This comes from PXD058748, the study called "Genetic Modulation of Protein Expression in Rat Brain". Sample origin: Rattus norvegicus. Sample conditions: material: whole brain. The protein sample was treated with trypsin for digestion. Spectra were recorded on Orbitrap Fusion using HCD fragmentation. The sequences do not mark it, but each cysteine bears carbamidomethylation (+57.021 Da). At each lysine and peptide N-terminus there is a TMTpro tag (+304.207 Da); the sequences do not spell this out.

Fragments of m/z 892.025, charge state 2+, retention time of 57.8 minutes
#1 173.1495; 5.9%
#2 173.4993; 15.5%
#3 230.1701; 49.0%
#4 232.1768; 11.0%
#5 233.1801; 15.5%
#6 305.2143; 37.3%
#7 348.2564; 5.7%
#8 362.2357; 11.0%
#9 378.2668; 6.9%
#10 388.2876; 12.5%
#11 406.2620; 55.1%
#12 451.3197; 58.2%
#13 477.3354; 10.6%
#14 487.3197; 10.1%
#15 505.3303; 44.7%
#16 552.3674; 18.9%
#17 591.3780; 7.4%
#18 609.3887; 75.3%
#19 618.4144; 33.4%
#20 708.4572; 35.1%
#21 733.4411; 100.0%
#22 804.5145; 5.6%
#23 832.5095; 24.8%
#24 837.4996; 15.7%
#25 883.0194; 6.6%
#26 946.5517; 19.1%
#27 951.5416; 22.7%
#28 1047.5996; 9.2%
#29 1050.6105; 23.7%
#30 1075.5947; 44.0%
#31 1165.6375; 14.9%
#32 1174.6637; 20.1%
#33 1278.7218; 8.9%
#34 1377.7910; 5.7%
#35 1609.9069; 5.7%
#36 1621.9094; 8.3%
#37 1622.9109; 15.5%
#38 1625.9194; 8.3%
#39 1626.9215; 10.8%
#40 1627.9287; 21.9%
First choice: TVLDVNEVGTK
Confidence: 99%
Modified residues: only the fixed ones | Theoretical neutral mass: 1782.0384 Da | Bonds covered: 10 of 10 | Species: Rattus norvegicus | Precursor neutral mass: 1782.035 Da | Order not shown by the fragments: none
Marked peaks: whole tag = 305.2143, a1 = 378.2668, b1 = 406.2620, y1 = 451.3197, a2 = 477.3354, b2-H2O = 487.3197, b2 = 505.3303, y2 = 552.3674, y3-H2O = 591.3780, y3 = 609.3887, b3 = 618.4144, y4 = 708.4572, b4 = 733.4411, a5 = 804.5145, b5 = 832.5095, y5 = 837.4996, parent-H2O++ = 883.0194, b6 = 946.5517, y6 = 951.5416, a7 = 1047.5996, y7 = 1050.6105, b7 = 1075.5947, y8 = 1165.6375, b8 = 1174.6637, y9 = 1278.7218, y10 = 1377.7910